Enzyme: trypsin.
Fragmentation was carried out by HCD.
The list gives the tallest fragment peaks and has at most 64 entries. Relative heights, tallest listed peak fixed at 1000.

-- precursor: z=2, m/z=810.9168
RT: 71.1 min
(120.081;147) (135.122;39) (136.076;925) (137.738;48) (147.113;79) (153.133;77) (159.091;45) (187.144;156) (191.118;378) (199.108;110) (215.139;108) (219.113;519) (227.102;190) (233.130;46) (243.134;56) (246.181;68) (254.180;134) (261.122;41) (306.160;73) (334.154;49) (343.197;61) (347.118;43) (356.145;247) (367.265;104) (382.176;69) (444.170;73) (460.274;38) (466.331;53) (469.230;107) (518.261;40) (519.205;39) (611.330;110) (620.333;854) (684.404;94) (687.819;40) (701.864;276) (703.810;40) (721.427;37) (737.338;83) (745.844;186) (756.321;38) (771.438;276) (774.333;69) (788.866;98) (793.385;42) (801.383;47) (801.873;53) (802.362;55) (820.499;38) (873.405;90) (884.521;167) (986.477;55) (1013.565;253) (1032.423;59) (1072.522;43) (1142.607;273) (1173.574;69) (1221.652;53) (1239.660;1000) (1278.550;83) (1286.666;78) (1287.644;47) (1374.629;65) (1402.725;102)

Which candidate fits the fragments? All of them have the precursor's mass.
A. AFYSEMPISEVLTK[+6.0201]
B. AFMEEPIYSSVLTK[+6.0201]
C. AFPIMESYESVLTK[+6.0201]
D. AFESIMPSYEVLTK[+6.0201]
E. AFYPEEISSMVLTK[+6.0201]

AFYPEEISSMVLTK[+6.0201], labeled E.

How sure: 0.99
Peak labels:
120.08,imm. F
135.12,y1-H2O
136.08,imm. Y
153.13,y1
187.14,int. LT-CO
191.12,a2
199.11,int. PE-CO
215.14,int. LT
219.11,b2
227.10,int. PE
233.13,int. YP-CO
243.13,int. EI
254.18,y2
261.12,int. YP
356.15,int. PEE
367.27,y3
382.18,b3
466.33,y4
469.23,int. PEEI
519.21,int. YPEE
611.33,y11-H2O 2+
620.33,y11 2+
684.40,y6
701.86,y12 2+
771.44,y7
884.52,y8
1013.57,y9
1142.61,y10
1221.65,y11-H2O
1239.66,y11
1402.73,y12